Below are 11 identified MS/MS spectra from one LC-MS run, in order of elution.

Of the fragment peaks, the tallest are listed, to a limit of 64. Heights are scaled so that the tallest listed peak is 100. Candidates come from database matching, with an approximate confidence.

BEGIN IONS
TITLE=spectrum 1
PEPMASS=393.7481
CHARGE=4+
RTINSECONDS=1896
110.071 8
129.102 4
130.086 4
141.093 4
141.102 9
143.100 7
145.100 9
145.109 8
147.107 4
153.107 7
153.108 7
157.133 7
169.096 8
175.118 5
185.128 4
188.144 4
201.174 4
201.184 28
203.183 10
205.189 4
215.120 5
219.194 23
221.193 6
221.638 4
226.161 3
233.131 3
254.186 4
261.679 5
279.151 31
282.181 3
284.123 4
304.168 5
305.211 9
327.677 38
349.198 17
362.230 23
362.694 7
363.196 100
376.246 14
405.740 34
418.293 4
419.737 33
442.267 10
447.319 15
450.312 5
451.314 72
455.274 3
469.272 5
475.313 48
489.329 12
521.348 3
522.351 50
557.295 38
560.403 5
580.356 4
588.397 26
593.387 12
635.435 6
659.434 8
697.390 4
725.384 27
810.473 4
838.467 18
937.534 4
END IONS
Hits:
1. [+304.2054]-HDPAIVLAK[+304.2054] | almost certain
Modified residues: an iTRAQ 8-plex tag on the N-terminus and an iTRAQ 8-plex tag on K9
Share of listed intensity explained: 56%
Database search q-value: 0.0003
Ion assignments: b4^2+ (363.196) | y1 (451.314) | y2 (522.351) | b3^2+ (327.677) | b2 (557.295) | b5^2+ (419.737) | b2^2+ (279.151) | b4 (725.384) | b5 (838.467) | b1 (442.267) | cleaved tag (305.211) | internal-PA-CO (141.102) | internal-PA (169.096) | H immonium (110.071) | internal-AI-CO (157.133) | y3 (635.435) | y2^2+ (261.679) | b6^2+ (469.272) | b6 (937.534) | b1^2+ (221.638) | a5 (810.473) | a4 (697.390) | internal-DPA (284.123) | internal-AI (185.128) | y1^2+ (226.161) | internal-PAI (282.181)

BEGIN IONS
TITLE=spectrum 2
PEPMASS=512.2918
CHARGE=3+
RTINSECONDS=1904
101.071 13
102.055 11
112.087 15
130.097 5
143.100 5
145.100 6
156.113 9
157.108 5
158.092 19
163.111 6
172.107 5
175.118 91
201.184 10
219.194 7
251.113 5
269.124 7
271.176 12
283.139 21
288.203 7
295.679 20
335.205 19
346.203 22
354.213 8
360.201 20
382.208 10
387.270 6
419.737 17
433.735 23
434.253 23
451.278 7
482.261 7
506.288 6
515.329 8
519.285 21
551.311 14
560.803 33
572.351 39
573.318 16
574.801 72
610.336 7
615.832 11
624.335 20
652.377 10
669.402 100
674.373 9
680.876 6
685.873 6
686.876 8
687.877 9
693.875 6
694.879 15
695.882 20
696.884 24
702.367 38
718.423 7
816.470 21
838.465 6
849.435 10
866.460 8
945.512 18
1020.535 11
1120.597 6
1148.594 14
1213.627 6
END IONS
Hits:
1. [+304.2054]-EREFPGQVLR | almost certain
Modified residues: an iTRAQ 8-plex tag on the N-terminus
Share of listed intensity explained: 70%
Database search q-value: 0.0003
Ion assignments: y6 (669.402) | y1 (175.118) | b7^2+ (574.801) | y5 (572.351) | b3-NH3 (702.367) | b1 (434.253) | b4^2+ (433.735) | internal-PGQ (283.139) | y7 (816.470) | b3^2+ (360.201) | b8^2+ (624.335) | b2^2+ (295.679) | y6^2+ (335.205) | y1-NH3 (158.092) | y8 (945.512) | R-NH3 immonium (112.087) | b7 (1148.594) | y9^2+ (551.311) | Q immonium (101.071) | y2-NH3 (271.176) | b6 (1020.535) | E immonium (102.055) | b4-NH3 (849.435) | internal-PGQV (382.208) | y6-NH3 (652.377) | b4 (866.460) | y4 (515.329) | y2 (288.203) | b5^2+ (482.261) | a7 (1120.597) | a4 (838.465) | b9^2+ (680.876) | prec-H2O^3+ (506.288) | y3 (387.270) | y1-H2O (157.108)

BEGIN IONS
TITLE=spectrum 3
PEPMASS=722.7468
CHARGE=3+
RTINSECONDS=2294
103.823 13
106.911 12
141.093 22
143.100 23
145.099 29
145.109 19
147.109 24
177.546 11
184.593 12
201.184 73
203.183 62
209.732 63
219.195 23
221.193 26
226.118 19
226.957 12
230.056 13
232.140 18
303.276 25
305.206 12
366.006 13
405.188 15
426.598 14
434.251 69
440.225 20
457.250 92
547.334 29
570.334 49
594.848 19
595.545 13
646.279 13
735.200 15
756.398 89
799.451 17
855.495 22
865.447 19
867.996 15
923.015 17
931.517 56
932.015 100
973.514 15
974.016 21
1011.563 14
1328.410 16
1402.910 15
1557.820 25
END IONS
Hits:
1. [+304.2054]-ELSGSSLK[+304.2054]GELPQGR | almost certain
Modified residues: an iTRAQ 8-plex tag on the N-terminus and an iTRAQ 8-plex tag on K8
Share of listed intensity explained: 32%
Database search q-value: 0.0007
Ion assignments: y4 (457.250) | y7 (756.398) | b1 (434.251) | y5 (570.334) | b2 (547.334) | b11^2+ (855.495) | y4-NH3 (440.225) | b6 (865.447) | y8^2+ (594.848) | y2 (232.140)

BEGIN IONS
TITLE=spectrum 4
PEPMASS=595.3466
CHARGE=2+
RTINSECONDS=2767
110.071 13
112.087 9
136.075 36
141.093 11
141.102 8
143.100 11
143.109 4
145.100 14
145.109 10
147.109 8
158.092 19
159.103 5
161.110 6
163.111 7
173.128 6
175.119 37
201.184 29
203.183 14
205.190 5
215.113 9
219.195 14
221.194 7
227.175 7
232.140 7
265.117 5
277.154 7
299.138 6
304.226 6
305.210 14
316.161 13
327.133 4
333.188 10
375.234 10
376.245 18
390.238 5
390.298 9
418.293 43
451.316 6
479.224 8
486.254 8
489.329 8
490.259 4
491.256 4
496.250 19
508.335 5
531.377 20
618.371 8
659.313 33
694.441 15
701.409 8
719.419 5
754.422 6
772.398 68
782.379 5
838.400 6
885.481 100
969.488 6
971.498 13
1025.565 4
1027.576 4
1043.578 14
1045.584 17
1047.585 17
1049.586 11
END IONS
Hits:
1. [+304.2054]-ILYYTGR | almost certain
Modified residues: an iTRAQ 8-plex tag on the N-terminus
Share of listed intensity explained: 43%
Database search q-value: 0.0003
Ion assignments: y6 (772.398) | b1 (418.293) | y1 (175.119) | Y immonium (136.075) | y5 (659.313) | b2 (531.377) | y4 (496.250) | y1-NH3 (158.092) | b3 (694.441) | cleaved tag (305.210) | y3-NH3 (316.161) | y3 (333.188) | y2-NH3 (215.113) | R-NH3 immonium (112.087) | a1 (390.298) | y4-NH3 (479.224) | y2 (232.140)

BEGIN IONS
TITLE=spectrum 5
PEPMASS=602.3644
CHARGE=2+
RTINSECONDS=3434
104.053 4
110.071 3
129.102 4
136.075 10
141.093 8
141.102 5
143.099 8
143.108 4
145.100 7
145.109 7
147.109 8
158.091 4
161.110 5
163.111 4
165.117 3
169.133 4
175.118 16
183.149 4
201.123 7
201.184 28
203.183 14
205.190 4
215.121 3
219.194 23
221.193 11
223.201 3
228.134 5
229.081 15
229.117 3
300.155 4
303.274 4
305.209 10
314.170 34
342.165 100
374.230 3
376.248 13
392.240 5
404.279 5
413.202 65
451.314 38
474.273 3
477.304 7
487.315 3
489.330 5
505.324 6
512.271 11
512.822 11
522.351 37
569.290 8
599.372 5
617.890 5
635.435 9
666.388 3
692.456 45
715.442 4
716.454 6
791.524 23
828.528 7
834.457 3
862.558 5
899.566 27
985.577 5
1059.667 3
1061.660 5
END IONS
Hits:
1. [+42.0106]-ADLAVGLAK[+304.2054] | almost certain
Modified residues: acetylation on the N-terminus and an iTRAQ 8-plex tag on K9
Share of listed intensity explained: 56%
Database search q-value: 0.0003
Ion assignments: b3 (342.165) | b4 (413.202) | y4 (692.456) | y1 (451.314) | y2 (522.351) | a3 (314.170) | y5 (791.524) | b2 (229.081) | b5 (512.271) | cleaved tag (305.209) | y3 (635.435) | b6 (569.290) | internal-DL-CO (201.123) | y2-NH3 (505.324) | internal-AVG (228.134) | y6 (862.558) | internal-DLA (300.155) | internal-DL (229.117)

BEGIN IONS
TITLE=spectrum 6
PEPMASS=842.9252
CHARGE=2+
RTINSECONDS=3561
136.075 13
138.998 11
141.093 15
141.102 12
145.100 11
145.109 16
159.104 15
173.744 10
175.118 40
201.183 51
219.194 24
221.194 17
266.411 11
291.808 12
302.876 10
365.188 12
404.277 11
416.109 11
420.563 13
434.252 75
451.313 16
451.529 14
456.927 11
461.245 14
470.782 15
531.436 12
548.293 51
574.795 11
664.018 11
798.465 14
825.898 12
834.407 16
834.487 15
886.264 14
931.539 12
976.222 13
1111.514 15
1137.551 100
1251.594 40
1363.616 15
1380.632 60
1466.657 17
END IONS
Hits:
1. [+304.2054]-ENPGC[+45.9877]LFIATNR | almost certain
Modified residues: an iTRAQ 8-plex tag on the N-terminus and methylthio (MMTS) blocking on C5
Share of listed intensity explained: 41%
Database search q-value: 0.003
Ion assignments: y10 (1137.551) | b1 (434.252) | b2 (548.293) | y1 (175.118) | y11 (1251.594) | prec-NH3^2+ (834.407) | y7 (834.487) | b7 (1111.514) | y4 (461.245)

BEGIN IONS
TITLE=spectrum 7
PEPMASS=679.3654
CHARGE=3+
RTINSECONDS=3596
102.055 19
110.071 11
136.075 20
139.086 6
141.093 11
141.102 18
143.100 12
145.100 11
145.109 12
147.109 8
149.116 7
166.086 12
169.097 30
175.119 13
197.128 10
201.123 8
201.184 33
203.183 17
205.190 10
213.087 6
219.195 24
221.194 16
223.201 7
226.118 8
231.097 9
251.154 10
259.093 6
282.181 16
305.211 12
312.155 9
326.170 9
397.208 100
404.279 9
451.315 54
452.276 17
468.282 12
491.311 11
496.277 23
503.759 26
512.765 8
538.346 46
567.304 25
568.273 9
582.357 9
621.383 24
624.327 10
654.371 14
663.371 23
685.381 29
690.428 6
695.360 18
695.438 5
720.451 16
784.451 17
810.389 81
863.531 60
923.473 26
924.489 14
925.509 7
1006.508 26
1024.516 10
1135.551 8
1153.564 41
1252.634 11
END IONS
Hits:
1. [+304.2054]-FDGADLTEVVM[+15.9949]SK[+304.2054] | almost certain
Modified residues: an iTRAQ 8-plex tag on the N-terminus, oxidation on M11 and an iTRAQ 8-plex tag on K13
Share of listed intensity explained: 41%
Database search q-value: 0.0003
Ion assignments: b5 (810.389) | y1 (451.315) | y2 (538.346) | b8 (1153.564) | y3 (685.381) | b7-H2O (1006.508) | b6 (923.473) | b2 (567.304) | y3-CH4SO (621.383) | E immonium (102.055) | b4 (695.360) | y4 (784.451) | b1 (452.276) | y4-CH4SO (720.451) | cleaved tag (305.211) | b9 (1252.634) | b3 (624.327) | b7 (1024.516) | b8-H2O (1135.551)

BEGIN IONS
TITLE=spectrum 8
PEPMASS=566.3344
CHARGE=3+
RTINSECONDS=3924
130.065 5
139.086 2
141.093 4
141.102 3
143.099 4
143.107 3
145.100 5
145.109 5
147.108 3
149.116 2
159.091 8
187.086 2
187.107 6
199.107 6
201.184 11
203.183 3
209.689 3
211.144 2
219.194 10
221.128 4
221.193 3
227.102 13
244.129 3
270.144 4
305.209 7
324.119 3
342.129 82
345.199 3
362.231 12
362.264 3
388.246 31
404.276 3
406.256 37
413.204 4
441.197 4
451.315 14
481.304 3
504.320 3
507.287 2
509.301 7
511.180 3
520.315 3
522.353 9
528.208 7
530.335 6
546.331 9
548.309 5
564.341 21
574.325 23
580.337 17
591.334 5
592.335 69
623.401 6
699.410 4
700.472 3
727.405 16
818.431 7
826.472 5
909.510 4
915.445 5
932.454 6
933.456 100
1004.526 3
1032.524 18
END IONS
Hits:
1. [+304.2054]-GFAFVTFTAK[+304.2054] | highly likely
Modified residues: an iTRAQ 8-plex tag on the N-terminus and an iTRAQ 8-plex tag on K10
Share of listed intensity explained: 15%
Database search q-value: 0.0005
Ion assignments: b3 (580.337) | b4 (727.405) | y1 (451.315) | b1 (362.231) | y2 (522.353) | b2 (509.301) | cleaved tag (305.209) | y3 (623.401) | b5 (826.472) | a4 (699.410) | b6-H2O (909.510) | a2 (481.304)

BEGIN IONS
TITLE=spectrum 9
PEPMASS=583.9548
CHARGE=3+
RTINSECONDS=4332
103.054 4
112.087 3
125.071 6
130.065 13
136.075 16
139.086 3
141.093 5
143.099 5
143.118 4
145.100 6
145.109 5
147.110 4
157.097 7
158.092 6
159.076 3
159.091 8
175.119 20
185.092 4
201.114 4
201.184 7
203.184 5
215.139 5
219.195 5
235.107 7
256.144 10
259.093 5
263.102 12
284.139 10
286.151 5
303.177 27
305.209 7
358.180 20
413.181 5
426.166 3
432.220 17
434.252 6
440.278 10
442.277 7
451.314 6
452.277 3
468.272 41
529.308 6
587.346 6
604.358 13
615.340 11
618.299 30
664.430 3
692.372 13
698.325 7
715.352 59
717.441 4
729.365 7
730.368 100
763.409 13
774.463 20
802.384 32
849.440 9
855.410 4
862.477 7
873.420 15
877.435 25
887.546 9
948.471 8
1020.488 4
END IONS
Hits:
1. [+304.2054]-YFDFASPWEQR | almost certain
Modified residues: an iTRAQ 8-plex tag on the N-terminus
Share of listed intensity explained: 72%
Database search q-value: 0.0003
Ion assignments: b3 (730.368) | y5 (715.352) | b1 (468.272) | y6 (802.384) | y4 (618.299) | y2 (303.177) | b4 (877.435) | y5^2+ (358.180) | y1 (175.119) | y3 (432.220) | Y immonium (136.075) | y7 (873.420) | internal-FD (263.102) | b2 (615.340) | a1 (440.278) | internal-PW (284.139) | internal-PW-CO (256.144) | a4 (849.440) | b5 (948.471) | W immonium (159.091) | internal-FD-CO (235.107) | y5-NH3 (698.325) | internal-SP-CO (157.097) | y1-NH3 (158.092) | a2 (587.346) | y2-NH3 (286.151) | internal-PWE (413.181) | y7-H2O (855.410) | y8 (1020.488) | internal-SP (185.092) | internal-AS (159.076) | R-NH3 immonium (112.087)
Probable second peptide in the scan: [+304.2054]-ELGIGIVAYSPLGR, charge 3, m/z 583.68; its peaks: y4 (442.277) | y5 (529.308) | b3 (604.358) | y6 (692.372) | b4 (717.441) | y7 (763.409) | b5 (774.463) | y8 (862.477) | b6 (887.546)

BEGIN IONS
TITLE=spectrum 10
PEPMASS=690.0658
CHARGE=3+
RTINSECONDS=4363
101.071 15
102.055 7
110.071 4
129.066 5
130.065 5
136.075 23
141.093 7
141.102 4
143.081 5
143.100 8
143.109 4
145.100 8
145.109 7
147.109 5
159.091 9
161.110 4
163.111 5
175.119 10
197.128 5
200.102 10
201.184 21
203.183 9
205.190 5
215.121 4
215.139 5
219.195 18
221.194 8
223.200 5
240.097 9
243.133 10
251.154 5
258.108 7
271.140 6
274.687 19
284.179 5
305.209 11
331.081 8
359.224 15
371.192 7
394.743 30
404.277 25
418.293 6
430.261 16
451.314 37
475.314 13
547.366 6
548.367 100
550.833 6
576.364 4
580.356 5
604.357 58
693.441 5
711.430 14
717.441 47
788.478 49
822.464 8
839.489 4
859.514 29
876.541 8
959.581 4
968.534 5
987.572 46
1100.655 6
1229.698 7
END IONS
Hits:
1. [+304.2054]-VAEIAAQLEQYPK[+304.2054] | almost certain
Modified residues: an iTRAQ 8-plex tag on the N-terminus and an iTRAQ 8-plex tag on K13
Share of listed intensity explained: 68%
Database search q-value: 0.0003
Ion assignments: y2 (548.367) | b3 (604.357) | b5 (788.478) | b4 (717.441) | b7 (987.572) | y1 (451.314) | b6 (859.514) | b1 (404.277) | Y immonium (136.075) | y2^2+ (274.687) | Q immonium (101.071) | y3 (711.430) | b2 (475.314) | cleaved tag (305.209) | internal-AQ (200.102) | internal-EI (243.133) | internal-EQ-H2O (240.097) | y4-NH3 (822.464) | internal-QLE (371.192) | b9 (1229.698) | E immonium (102.055) | internal-EQ (258.108) | b8 (1100.655) | internal-AAQ (271.140) | y5 (968.534) | internal-EI-CO (215.139) | internal-AA (143.081) | a7 (959.581) | a3 (576.364) | y4 (839.489)

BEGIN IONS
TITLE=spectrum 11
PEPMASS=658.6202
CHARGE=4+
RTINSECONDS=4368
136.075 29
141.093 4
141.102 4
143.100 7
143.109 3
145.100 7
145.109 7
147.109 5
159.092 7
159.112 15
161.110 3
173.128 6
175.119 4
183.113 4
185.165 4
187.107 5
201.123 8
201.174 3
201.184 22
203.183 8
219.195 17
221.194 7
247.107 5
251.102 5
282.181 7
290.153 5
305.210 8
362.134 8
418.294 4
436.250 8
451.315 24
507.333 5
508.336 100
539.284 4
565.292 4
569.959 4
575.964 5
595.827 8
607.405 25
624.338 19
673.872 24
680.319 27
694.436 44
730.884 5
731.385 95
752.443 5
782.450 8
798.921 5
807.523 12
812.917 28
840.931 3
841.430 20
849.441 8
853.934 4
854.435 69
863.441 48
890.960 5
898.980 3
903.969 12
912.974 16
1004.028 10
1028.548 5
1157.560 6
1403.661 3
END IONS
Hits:
1. [+304.2054]-MEDLRQLGVDYTVISVGK[+304.2054] | almost certain
Modified residues: an iTRAQ 8-plex tag on the N-terminus and an iTRAQ 8-plex tag on K18
Share of listed intensity explained: 73%
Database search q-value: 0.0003
Ion assignments: y2 (508.336) | b10^2+ (731.385) | b12-H2O^2+ (854.435) | b12^2+ (863.441) | y4 (694.436) | Y immonium (136.075) | b11^2+ (812.917) | b3 (680.319) | y3 (607.405) | b9^2+ (673.872) | y1 (451.315) | b8^2+ (624.338) | b13^2+ (912.974) | internal-SV-CO (159.112) | y5 (807.523) | b13-H2O^2+ (903.969) | b15-H2O^2+ (1004.028) | internal-TV (201.123) | b7^2+ (595.827) | cleaved tag (305.210) | b1 (436.250) | internal-TV-CO (173.128) | internal-SV (187.107) | b6^2+ (539.284) | internal-TV-H2O (183.113) | b2 (565.292)

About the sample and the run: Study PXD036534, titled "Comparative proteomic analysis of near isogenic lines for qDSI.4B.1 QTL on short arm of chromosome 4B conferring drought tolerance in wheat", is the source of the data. The analysed material came from Triticum aestivum. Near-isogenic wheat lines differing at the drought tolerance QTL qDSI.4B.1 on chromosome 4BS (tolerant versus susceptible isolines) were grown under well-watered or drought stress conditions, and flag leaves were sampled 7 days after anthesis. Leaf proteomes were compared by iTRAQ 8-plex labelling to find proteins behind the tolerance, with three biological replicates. Flag leaf protein extracted in SDS buffer, chloroform/methanol precipitated, trypsin digested, reduced/alkylated (TCEP/MMTS), iTRAQ 8-plex labelled and pooled; high-pH C18 fractionation into 12 fractions; nanoLC C18 on Q Exactive HF, data-dependent MS/MS. Sample conditions: strain: near-isogenic line pair qDSI.4B.1-8; material: flag leaf; time: 7 days after anthesis; fraction: 8. The proteins underwent trypsin digestion. For these measurements the instrument was Q Exactive HF.